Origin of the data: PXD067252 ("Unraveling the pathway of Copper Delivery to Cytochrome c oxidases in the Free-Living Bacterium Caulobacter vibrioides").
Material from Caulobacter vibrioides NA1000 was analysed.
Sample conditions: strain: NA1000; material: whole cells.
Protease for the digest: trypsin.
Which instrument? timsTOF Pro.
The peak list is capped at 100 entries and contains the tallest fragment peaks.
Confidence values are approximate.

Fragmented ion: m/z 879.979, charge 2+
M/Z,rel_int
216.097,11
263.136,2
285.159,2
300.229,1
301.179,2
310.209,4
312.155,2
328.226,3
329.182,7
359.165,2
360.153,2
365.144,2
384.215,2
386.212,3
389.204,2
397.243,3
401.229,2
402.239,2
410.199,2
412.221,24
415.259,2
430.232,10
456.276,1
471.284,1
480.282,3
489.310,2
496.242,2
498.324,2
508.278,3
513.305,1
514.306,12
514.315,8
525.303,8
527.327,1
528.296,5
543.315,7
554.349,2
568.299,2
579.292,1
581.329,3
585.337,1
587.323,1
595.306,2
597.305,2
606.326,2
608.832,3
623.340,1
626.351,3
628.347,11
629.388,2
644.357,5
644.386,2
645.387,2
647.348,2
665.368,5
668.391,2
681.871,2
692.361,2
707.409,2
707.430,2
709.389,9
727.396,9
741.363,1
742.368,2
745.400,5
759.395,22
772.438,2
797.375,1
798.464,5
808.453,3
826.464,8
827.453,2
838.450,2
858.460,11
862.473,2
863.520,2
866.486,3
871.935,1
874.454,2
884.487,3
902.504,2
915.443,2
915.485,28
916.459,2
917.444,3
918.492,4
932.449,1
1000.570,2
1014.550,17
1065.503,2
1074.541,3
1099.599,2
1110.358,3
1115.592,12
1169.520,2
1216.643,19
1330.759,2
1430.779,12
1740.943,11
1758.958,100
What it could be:
  SQLTLTTVGVMNPNKR, 65%
  SQLTITTVGVMNPNKR, 30%
Fragment matches under the best match: 216.097: b2; 312.155: b3-NH3; 329.182: b3; 412.221: b4-H2O; 430.232: b4; 514.306: y4; 525.303: b5-H2O; 543.315: b5; 608.832: y11++; 626.351: b6-H2O; 628.347: y5; 644.357: b6; 665.368: y12++; 727.396: b7-H2O; 742.368: y6-NH3; 745.400: b7; 759.395: y6; 772.438: y14++; 826.464: b8-H2O; 827.453: b8-NH3; 858.460: y7; 884.487: b9-NH3; 915.485: y8; 1000.570: b10; 1014.550: y9; 1115.592: y10; 1216.643: y11; 1430.779: y13; 1758.958: p